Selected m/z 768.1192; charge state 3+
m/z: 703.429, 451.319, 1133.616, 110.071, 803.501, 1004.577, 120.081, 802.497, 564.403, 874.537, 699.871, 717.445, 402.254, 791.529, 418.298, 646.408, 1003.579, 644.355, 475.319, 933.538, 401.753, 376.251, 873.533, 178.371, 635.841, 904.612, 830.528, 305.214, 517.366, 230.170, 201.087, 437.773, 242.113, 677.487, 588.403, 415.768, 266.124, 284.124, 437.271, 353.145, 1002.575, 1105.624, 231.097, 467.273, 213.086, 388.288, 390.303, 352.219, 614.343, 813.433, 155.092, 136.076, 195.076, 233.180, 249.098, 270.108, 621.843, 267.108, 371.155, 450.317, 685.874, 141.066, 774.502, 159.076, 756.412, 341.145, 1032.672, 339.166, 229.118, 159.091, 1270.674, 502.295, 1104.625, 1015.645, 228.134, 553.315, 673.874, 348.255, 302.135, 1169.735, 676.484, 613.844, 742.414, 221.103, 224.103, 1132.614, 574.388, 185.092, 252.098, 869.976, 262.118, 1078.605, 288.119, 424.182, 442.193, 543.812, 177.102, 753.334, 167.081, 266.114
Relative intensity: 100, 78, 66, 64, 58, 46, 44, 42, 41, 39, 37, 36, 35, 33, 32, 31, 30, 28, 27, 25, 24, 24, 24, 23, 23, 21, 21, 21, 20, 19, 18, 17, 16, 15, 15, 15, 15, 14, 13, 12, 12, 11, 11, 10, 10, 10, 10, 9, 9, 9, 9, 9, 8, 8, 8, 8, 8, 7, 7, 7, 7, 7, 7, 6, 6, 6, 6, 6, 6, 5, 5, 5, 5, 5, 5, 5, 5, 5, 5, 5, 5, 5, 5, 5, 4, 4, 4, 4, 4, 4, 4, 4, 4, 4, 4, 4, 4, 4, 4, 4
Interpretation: [+304.2071]-LVEALCAEHQINLIK[+304.2071], 99%
Monoisotopic mass: 2301.3376 Da | Backbone bonds with an ion: 14 of 14 | Protein match: Small ribosomal subunit protein eS12 (Rps12, P63323) | Protein's organism: Mus musculus | Measured neutral mass: 2301.336 Da | Stretches of unproven order: none
Fragment ions: y1 451.32 | y2 564.40 | y3 677.49 | y4 791.53 | y5 904.61 | y6 1032.67 | y7 1169.74 | b1 418.30 | b2 517.37 | b3 646.41 | b4 717.45 | b5 830.53 | b6 933.54 | b7 1004.58 | b8 1133.62 | b9 1270.67 | b9^2 635.84 | b10^2 699.87 | b11^2 756.41 | b12^2 813.43 | b13^2 869.98 | y4-17 774.50 | y6-17 1015.65 | a1 390.30 | a8 1105.62 | imm(H) 110.07 | whole tag 305.21

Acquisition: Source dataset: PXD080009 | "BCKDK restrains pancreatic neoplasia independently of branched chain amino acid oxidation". This one is from Mus musculus. The digest was prepared with trypsin. The instrument was Orbitrap Fusion Lumos, and the fragmentation method was HCD.